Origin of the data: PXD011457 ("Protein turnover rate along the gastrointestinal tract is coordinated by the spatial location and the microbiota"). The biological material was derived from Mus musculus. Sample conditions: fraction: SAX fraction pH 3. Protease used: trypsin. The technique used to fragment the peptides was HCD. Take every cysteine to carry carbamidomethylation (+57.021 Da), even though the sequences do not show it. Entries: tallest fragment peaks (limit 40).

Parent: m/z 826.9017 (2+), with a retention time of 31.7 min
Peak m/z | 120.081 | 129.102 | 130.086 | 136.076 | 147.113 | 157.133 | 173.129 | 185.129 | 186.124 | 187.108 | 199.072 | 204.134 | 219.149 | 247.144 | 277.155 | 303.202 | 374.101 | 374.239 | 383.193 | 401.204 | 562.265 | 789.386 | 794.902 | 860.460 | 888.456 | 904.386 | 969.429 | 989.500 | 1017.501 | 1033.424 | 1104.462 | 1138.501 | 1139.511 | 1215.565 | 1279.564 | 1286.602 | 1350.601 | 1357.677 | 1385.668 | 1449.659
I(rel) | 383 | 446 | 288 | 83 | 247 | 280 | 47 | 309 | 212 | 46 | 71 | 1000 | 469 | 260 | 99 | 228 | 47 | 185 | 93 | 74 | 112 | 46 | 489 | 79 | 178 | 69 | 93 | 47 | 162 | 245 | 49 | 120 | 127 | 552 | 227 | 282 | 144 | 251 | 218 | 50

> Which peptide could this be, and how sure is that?
FVEGAREVEM(+15.99)DAVGK
Assignment confidence: 99%

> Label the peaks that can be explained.
- y2+, 204.134
- b11-CH4SO+, 1215.565
- precursor-CH4SO++, 794.902
- a2+, 219.149
- y1-H2O+, 129.102
- Imm-F, 120.081
- y1-NH3+, 130.086
- b12-CH4SO+, 1286.602
- b2+, 247.144
- y1+, 147.113
- y3+, 303.202
- b11+, 1279.564
- b13-CH4SO+, 1385.668
- y2-H2O+, 186.124
- y4+, 374.239
- b8+, 888.456
- b9+, 1017.501
- b12+, 1350.601
- a8+, 860.460
- b13+, 1449.659
- a9+, 989.500
- y2-NH3+, 187.108
- b7+, 789.386

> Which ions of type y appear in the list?
y1, y2, y3 and y4.

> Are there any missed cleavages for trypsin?
1, namely after R6.

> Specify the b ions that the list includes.
b2, b7, b8, b9, b11, b12 and b13.